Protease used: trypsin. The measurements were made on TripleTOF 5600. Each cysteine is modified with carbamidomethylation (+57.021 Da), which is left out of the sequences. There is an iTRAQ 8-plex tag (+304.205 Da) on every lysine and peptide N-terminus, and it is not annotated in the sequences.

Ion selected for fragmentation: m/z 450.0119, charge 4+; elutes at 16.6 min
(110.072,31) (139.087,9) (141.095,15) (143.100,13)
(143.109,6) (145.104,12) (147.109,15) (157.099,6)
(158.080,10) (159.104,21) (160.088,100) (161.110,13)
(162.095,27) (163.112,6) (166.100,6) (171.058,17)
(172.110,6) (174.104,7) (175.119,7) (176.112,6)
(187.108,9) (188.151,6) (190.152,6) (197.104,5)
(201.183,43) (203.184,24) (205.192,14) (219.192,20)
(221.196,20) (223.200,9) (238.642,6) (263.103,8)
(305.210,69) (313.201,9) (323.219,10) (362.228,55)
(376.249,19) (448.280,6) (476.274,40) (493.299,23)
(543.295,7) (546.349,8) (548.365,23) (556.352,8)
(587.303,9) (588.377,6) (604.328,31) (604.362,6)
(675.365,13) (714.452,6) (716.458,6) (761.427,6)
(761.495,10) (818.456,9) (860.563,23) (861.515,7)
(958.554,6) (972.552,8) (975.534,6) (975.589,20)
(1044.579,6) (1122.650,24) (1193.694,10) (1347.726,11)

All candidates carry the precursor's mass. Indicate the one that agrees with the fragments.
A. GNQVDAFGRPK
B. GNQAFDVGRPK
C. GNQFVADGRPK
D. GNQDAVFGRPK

(B)
b and y ions that find a matching peak: 6 for A, 10 for B, 6 for C and 6 for D.

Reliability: very high, 99%
Peaks accounted for: whole tag at 305.210 | b1 at 362.228 | b2 at 476.274 | b3 at 604.328 | y7 at 1122.650 | y5 at 860.563 | y2 at 548.365 | y6 at 975.589 | b4 at 675.365 | y8 at 1193.694 | y4 at 761.495 | b3-NH3 at 587.303 | a2 at 448.280 | y6-NH3 at 958.554